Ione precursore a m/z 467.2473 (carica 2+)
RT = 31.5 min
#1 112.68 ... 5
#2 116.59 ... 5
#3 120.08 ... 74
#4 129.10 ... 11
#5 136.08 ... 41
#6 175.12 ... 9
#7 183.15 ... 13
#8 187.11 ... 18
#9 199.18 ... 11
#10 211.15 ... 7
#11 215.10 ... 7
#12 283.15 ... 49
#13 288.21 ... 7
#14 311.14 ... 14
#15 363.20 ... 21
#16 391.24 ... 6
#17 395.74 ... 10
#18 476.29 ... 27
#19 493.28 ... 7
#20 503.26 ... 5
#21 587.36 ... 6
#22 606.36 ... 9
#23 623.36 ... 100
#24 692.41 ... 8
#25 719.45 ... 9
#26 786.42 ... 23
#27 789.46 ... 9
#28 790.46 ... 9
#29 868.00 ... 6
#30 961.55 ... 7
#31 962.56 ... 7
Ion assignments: 623.36 y_5, 120.08 immonium F, 283.15 a_2, 136.08 immonium Y, 476.29 y_4, 786.42 y_6, 363.20 y_3, 311.14 b_2, 175.12 y_1
Top hit: FYFLSTR
Estimated probability: 0.99
PTMs: none
Chemical formula: C46H64N10O11
Calculated mass: 932.4756 Da
Intensity explained: 66%
Bonds covered: 5 of 6
Residues whose order the peaks leave open: S5-T6

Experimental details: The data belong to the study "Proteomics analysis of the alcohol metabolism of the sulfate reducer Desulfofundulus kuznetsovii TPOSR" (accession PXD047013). In terms of species, the sample is from Desulfofundulus sp. TPOSR. The sample: strain: TPOSR (DSM 110707); genome: GCF_011393055.1; material: cells; treatment: lactate (20 mM) as electron donor; time: mid-exponential phase. Enzyme used for proteolysis: trypsin. Acquisition: HCD on Orbitrap Exploris 480.